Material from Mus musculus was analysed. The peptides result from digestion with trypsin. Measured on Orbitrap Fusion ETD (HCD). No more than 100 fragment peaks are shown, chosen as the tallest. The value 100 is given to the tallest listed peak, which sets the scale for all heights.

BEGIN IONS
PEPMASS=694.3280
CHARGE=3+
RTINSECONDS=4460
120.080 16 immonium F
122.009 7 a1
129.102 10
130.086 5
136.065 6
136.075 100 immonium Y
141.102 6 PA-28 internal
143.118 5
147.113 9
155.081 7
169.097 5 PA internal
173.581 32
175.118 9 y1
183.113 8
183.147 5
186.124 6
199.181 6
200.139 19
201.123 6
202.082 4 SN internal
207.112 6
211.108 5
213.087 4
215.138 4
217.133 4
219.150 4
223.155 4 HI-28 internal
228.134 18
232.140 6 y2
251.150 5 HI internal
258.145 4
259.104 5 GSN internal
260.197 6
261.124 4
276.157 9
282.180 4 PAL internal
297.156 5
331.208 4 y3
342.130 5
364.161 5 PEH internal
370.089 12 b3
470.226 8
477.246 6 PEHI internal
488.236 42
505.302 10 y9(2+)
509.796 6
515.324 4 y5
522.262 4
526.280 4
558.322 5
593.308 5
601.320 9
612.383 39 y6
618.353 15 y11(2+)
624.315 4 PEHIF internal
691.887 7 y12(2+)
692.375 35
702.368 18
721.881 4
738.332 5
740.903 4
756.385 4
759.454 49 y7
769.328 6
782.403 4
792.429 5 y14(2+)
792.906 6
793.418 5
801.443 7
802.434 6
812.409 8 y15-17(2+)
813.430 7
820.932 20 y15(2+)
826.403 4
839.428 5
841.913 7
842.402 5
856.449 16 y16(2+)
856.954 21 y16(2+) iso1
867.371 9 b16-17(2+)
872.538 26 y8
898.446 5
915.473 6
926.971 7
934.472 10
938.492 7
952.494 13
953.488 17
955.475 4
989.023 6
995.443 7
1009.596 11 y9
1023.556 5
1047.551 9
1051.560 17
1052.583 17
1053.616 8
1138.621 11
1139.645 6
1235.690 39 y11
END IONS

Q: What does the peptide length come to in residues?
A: A total of 19 residues.

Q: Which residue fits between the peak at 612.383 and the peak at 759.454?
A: With a residue mass of 147.068, phenylalanine (F) matches the gap of 147.071.

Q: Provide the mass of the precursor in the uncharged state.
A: 2079.962 Da [(m/z − 1.00728) × 3].

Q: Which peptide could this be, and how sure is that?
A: C[Methylthio]GYAGSNFPEHIFPALVGR
Reliability: 99%

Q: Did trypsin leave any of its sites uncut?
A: It has none.

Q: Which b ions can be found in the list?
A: b3.

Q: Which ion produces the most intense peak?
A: What appears at m/z 136.075 is immonium Y, namely the immonium ion of tyrosine.

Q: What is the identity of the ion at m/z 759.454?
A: The peak at m/z 759.454 belongs to y7, i.e. the last 7 residues (FPALVGR), charge 1+.